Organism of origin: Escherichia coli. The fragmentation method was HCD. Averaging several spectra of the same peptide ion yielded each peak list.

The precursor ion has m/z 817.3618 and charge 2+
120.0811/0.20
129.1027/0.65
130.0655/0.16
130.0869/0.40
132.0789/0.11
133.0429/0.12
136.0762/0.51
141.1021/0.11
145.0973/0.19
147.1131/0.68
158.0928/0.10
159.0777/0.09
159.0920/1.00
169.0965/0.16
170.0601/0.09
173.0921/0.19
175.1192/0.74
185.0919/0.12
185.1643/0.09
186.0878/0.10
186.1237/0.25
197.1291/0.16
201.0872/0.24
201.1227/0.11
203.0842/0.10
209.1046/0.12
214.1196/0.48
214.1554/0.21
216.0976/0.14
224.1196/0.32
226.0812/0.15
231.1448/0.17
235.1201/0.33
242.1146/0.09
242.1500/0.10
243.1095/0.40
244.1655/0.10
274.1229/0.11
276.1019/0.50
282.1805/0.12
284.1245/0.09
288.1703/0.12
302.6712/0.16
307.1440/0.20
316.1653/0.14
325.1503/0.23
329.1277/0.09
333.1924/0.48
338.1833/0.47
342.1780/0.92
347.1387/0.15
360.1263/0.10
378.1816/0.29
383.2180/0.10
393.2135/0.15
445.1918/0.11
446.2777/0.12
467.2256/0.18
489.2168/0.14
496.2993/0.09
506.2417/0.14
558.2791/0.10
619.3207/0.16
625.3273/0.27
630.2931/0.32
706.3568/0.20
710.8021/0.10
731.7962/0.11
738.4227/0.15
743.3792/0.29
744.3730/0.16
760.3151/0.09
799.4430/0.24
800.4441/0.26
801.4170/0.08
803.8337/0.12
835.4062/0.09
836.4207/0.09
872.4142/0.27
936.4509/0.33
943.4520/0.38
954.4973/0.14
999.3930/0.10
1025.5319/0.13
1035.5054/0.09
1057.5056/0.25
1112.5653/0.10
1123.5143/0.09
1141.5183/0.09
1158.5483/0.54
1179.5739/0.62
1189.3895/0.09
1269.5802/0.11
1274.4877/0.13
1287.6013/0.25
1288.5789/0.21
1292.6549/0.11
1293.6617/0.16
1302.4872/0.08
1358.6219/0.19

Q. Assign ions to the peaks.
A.
175.1192,y1
338.1833,y2
467.2256,y3
630.2931,y4
743.3792,y5
872.4142,y6
943.4520,y7
1057.5056,y8
1158.5483,y9
1287.6013,y10
1358.6219,y11
276.1019,b3
347.1387,b4
158.0928,y1-NH3
1141.5183,y9-NH3
1269.5802,y10-H2O
329.1277,b4-H2O
136.0762,Imm-Y
744.3730,y5 M+1

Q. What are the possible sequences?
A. SGMAETNAELYEYR
Match confidence: firm, 99%

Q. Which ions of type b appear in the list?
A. b3 and b4.

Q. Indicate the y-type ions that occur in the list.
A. y1, y2, y3, y4, y5, y6, y7, y8, y9, y10 and y11.

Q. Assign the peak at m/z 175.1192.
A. The peak at m/z 175.1192 is the ion y1, which here means the last residue (R), charge 1+.